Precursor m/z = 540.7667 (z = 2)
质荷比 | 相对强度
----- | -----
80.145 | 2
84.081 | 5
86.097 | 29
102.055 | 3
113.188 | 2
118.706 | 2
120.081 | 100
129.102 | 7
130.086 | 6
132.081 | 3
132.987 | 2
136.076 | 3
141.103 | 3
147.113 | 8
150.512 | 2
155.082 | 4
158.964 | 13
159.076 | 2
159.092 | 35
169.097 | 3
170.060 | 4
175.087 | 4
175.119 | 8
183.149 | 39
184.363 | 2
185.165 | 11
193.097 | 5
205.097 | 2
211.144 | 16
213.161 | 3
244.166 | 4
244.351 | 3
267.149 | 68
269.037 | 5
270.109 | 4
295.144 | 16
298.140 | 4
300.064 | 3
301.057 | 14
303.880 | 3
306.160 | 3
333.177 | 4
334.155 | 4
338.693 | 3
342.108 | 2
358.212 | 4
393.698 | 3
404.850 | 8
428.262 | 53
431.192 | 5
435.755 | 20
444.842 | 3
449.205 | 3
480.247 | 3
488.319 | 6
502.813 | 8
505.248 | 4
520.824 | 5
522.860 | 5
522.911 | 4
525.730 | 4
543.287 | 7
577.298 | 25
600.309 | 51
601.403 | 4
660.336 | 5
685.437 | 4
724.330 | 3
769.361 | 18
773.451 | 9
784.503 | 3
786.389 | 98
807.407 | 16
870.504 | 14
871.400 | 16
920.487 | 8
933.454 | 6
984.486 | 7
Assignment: FFWGDGPVR (firm, 99%)
Modifications: none
Chemical formula: C53H69N13O12
Theoretical neutral mass: 1079.5189 Da
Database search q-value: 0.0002
Protein's organism: Nitrososphaera viennensis
Observed mass: 1079.519 Da
Interpreted peaks: 175.12 (y1), 428.26 (y4), 543.29 (y5), 600.31 (y6), 786.39 (y7), 393.70 (y7++), 933.45 (y8), 295.14 (b2), 769.36 (y7-NH3), 267.15 (a2), 155.08 (internal-GP), 270.11 (internal-DGP), 306.16 (internal-FW-CO), 334.16 (internal-FW), 120.08 (Imm-F), 159.09 (Imm-W)

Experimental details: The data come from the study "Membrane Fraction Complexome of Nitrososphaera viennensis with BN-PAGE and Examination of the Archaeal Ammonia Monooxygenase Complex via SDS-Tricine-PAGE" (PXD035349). Sample source (organism): Nitrososphaera viennensis EN76. The proteins were cleaved with trypsin. What were the spectra measured on? Q Exactive HF. Processing: isotope clusters collapsed and converted to charge 1; other peaks left as measured.